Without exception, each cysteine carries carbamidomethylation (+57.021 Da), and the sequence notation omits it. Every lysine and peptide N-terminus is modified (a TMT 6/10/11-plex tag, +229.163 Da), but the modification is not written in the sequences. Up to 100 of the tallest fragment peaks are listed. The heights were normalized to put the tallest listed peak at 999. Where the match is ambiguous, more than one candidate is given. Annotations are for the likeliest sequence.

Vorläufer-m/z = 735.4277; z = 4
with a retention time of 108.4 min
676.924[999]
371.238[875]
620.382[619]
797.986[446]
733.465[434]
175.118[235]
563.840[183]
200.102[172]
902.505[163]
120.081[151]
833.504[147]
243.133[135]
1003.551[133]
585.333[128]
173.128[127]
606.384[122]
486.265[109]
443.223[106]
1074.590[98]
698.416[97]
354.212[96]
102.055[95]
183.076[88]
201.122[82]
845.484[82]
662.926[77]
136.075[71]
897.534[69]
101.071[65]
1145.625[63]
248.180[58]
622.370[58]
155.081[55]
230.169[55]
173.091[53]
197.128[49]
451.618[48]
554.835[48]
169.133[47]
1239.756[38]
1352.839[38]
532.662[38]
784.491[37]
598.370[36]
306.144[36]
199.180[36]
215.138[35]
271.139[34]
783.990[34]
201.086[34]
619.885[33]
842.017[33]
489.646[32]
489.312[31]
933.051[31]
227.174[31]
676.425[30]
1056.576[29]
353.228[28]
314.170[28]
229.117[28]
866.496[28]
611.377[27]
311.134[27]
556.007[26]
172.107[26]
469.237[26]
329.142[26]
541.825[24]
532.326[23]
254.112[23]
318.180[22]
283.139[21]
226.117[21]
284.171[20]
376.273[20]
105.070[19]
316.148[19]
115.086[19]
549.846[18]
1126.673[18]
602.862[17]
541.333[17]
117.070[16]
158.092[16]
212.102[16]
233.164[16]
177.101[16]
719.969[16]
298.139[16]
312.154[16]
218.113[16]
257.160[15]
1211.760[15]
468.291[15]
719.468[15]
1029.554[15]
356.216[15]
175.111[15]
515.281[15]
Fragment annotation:
- immonium Q, 101.071
- immonium E, 102.055
- immonium F, 120.081
- internal TA-H2O, 155.081
- y1-NH3, 158.092
- internal PV-CO, 169.133
- internal AQ-CO, 172.107
- internal TA, 173.091
- y1, 175.118
- internal EA-H2O, 183.076
- internal PV, 197.128
- internal LL-CO, 199.180
- internal AQ, 200.102
- internal EA, 201.086
- internal TL, 215.138
- internal LL, 227.174
- cleaved tag, 230.169
- internal LE, 243.133
- y2-NH3, 257.160
- internal AQA, 271.139
- internal TGF, 306.144
- internal EAQ-H2O, 311.134
- internal VDP, 312.154
- internal LEA, 314.170
- internal GFL, 318.180
- internal EAQ, 329.142
- y3-H2O, 353.228
- y3-NH3, 354.212
- internal LLE, 356.216
- y3, 371.238
- y4-NH3, 469.237
- y4, 486.265
- b9-H2O^2, 554.835
- b9^2, 563.840
- y5, 585.333
- b10-H2O^2, 611.377
- b10^2, 620.382
- b11^2, 676.924
- y6, 698.416
- b12^2, 733.465
- b13^2, 797.986
- b14^2, 833.504
- y7, 845.484
- b15^2, 897.534
- y8, 902.505
- b16^2, 933.051
- y9, 1003.551
- y10-H2O, 1056.576
- y10, 1074.590
- b9, 1126.673
- y11, 1145.625
- a10, 1211.760
- b10, 1239.756
- b11, 1352.839
Best match: GLLRPSTATLLLEAQAATGFLVDPVR
Conf.: near certain
PTMs: only the fixed ones; Chemical formula: C130[13C]4H225N34[15N]O38; Monoisotopic mass: 2937.6854 Da; Backbone bonds with an ion: 16 of 25; Organism: Mus musculus; Measured neutral mass: 2937.682 Da; Order not shown by the fragments: G1-T9, P24-V25

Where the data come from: The material is from Mus musculus. Sample details: material: CD4+ T cell blasts; extract: streptavidin affinity purification; mixed: p110δ-AviTag vs control pull-down, unstimulated vs TCR-stimulated. Peptides were generated by digestion with trypsin. Spectra were recorded on Q Exactive Plus using HCD fragmentation.